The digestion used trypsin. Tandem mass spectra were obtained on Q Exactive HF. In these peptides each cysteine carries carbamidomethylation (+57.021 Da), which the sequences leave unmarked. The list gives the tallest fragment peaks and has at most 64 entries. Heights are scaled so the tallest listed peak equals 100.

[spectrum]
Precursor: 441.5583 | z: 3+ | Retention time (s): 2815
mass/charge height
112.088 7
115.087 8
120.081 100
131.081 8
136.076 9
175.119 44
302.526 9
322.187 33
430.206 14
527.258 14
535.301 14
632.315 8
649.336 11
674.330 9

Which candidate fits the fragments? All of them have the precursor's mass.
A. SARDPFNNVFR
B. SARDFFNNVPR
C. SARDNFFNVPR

A; SARDPFNNVFR. Matched b and y ions by option: 7 for A, 2 for B and 2 for C.

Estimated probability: 99%
Peak identities:
- 112.088: imm R-NH3
- 120.081: imm F
- 131.081: a2
- 175.119: y1
- 322.187: y2
- 430.206: b4
- 527.258: b5
- 535.301: y4
- 632.315: y5-NH3
- 649.336: y5
- 674.330: b6